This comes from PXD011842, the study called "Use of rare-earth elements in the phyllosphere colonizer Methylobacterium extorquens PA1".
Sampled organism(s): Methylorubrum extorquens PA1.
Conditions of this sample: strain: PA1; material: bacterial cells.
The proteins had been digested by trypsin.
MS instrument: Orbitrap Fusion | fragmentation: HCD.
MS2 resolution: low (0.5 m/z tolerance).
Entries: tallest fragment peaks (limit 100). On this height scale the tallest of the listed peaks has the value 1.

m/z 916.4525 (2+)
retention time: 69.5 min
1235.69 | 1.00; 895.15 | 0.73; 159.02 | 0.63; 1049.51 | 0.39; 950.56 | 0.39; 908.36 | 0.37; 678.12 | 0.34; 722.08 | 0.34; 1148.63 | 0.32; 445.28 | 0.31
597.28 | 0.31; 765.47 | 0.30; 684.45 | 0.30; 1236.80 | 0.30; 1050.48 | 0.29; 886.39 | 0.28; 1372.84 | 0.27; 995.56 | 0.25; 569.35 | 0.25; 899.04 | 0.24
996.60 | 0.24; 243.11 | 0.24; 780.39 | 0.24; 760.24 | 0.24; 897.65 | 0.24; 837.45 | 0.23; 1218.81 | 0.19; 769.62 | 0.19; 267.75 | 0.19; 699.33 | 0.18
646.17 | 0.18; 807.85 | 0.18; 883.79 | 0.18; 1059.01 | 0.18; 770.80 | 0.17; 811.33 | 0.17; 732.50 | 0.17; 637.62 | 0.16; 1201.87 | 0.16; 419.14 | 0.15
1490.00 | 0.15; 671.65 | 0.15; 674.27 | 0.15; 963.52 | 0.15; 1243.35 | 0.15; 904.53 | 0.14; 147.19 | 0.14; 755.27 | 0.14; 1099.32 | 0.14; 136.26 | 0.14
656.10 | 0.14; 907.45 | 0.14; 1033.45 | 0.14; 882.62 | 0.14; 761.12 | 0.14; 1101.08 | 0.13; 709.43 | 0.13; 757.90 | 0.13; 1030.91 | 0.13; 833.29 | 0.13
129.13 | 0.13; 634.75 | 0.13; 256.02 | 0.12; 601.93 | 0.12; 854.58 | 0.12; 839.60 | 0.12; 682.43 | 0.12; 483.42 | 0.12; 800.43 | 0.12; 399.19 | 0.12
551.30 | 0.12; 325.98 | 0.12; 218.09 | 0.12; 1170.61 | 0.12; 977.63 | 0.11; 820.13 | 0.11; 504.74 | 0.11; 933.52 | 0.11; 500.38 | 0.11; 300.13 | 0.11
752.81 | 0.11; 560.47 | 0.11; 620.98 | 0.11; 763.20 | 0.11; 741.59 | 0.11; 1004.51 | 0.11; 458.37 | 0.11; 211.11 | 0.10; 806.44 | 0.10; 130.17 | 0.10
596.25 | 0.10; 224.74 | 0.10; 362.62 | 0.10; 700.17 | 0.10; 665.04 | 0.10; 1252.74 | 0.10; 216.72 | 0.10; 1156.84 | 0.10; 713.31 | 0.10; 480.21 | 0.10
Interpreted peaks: 147.19 -> y1 +K, 218.09 -> y2 +A, 445.28 -> y4 +NL, 560.47 -> y5 +D, 674.27 -> y6 +N, 837.45 -> y7 +Y, 950.56 -> y8 +I, 1049.51 -> y9 +V, 1148.63 -> y10 +V, 1235.69 -> y11 +S, 1372.84 -> y12 +H, 597.28 -> b4, 684.45 -> b5 +S, 995.56 -> b8 +VVI, 129.13 -> y1-18, 933.52 -> y8-17, 678.12 -> y12-18^2, 765.47 -> b6-18, 569.35 -> a4, 907.45 -> precursor-18^2, 908.36 -> precursor-17^2, 159.02 -> imm. W, 1050.48 -> y9 isotope, 1236.80 -> y11 isotope
Interpretation: (carb)-TEWHSVVIYNDNLAK (85%)
Formula: C82H122N22O26
Error: +0.2 ppm
Explained intensity: 38%
Bonds covered: 11 of 14
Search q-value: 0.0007
Precursor neutral mass: 1830.890 Da
Order not shown by the fragments: T1-W3, N12-L13